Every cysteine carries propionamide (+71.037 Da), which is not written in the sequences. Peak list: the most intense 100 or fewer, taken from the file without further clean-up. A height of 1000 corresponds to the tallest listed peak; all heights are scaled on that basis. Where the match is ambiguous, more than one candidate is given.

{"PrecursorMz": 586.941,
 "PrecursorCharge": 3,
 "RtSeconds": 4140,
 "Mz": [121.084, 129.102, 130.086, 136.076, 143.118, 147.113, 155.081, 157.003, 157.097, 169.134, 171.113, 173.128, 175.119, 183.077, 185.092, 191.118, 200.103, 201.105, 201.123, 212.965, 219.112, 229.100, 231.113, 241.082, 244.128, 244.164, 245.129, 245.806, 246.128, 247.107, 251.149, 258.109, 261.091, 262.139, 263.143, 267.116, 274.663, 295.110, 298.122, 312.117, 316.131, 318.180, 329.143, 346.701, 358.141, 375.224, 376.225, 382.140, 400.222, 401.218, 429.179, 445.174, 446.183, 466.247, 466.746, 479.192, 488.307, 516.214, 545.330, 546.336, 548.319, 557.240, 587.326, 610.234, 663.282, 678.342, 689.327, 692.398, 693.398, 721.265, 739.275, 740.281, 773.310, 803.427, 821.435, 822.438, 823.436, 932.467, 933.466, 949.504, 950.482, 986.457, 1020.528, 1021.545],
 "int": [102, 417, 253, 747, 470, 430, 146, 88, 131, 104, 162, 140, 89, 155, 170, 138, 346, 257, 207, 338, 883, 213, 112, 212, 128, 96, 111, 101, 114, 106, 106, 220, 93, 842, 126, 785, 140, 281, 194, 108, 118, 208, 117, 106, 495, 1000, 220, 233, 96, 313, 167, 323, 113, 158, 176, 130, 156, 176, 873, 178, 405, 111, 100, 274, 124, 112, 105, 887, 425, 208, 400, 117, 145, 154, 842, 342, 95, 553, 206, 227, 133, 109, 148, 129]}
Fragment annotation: 129.102 (y1-H2O), 130.086 (y1-NH3), 136.076 (imm. Y), 143.118 (internal GI-CO), 147.113 (y1), 157.097 (internal SP-CO), 171.113 (internal GI), 185.092 (internal SP), 200.103 (internal AQ), 201.105 (internal PM-CO), 229.100 (internal PM), 244.128 (y2-H2O), 258.109 (internal QE), 261.091 (internal ME), 262.139 (y2), 263.143 (y2+i), 267.116 (a2), 295.110 (b2), 298.122 (internal MSP-H2O), 316.131 (internal MSP), 318.180 (internal FGI), 329.143 (internal EAQ), 346.701 (y6^2), 358.141 (internal PME), 375.224 (y3), 376.225 (y3+i), 382.140 (b3), 429.179 (internal PMEA), 445.174 (internal SPME), 466.247 (y8-H2O^2), 466.746 (y8-NH3^2), 479.192 (b4), 488.307 (y4), 545.330 (y5), 546.336 (y5+i), 557.240 (internal PMEAQ), 610.234 (b5), 689.327 (y12^2), 692.398 (y6), 693.398 (y6+i), 721.265 (b6-H2O), 739.275 (b6), 740.281 (b6+i), 803.427 (y7-H2O), 821.435 (y7), 822.438 (y7+i), 823.436 (y7+2i), 932.467 (y8-NH3), 933.466 (y8-NH3+i), 949.504 (y8), 1020.528 (y9)
Suggested sequence: YMSPMEAQEFGILDK (prob. 0.99)
Modified residues: none
Theoretical neutral mass: 1757.8004 Da
Matched intensity: 74%
Bond coverage: 13 of 14
Taxon: Bos taurus
Observed mass: 1757.801 Da

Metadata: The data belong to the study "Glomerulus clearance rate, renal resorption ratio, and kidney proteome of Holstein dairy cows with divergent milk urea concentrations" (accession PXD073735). Derived from Bos taurus. Digestion was done with trypsin. Spectra from Q Exactive HF.